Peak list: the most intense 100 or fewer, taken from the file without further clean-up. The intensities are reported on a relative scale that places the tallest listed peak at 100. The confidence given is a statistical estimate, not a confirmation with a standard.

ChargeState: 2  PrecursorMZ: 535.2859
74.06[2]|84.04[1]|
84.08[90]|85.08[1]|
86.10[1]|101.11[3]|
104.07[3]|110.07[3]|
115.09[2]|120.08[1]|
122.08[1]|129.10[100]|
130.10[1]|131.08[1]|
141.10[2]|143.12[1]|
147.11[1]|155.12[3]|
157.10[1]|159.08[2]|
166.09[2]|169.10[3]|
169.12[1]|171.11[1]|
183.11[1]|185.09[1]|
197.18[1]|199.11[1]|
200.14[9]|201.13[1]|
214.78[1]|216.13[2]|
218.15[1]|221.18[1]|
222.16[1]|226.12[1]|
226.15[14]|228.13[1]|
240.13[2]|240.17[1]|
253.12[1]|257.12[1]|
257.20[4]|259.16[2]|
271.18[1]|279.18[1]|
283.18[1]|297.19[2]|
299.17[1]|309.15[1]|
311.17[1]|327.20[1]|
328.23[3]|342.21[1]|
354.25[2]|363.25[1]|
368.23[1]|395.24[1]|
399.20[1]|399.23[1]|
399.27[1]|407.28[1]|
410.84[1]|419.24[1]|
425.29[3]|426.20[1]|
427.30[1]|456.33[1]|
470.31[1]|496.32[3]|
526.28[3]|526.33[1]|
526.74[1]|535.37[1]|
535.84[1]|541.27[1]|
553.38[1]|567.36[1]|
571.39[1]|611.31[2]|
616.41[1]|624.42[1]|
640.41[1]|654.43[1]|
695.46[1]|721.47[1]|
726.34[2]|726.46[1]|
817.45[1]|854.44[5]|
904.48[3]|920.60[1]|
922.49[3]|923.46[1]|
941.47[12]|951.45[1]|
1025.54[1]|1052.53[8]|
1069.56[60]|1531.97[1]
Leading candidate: KSKDRTTSF, 90%
Elemental formula: C45H76N14O16; Theoretical neutral mass: 1068.5564 Da; Explained intensity: 46%; Bond coverage: 6 of 8; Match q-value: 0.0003; Protein match: Protein ELYS (AHCTF1, Q8WYP5); Species: Homo sapiens
Fragment matches: immonium T at 74.06, immonium K-NH3 at 84.08, immonium K-NH3 13C at 85.08, a1 at 101.11, immonium F at 120.08, y1 at 166.09, b2-NH3 at 199.11, b2 at 216.13, y2 at 253.12, b3-NH3 at 327.20, precursor-H2O++ at 526.28, y5 at 611.31, y6 at 726.34, b7 at 817.45, y7 at 854.44, b8 at 904.48, y8-H2O at 923.46, y8 at 941.47, precursor at 1069.56

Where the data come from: Organisms in this study: Homo sapiens and Human immunodeficiency virus 1. Experimental condition: strain: CD4.221-C*12:02; material: B lymphoblastoid cells; treatment: HIV-1 NL4-3 PolV472A infection; genotype: virus Pol V472A mutant; time: 3 days post infection; extract: HLA class I peptides (W6/32 immunoprecipitation); fraction: even fraction pool. The peptides went into the measurement without being digested by a protease. Data were collected on Q Exactive HF.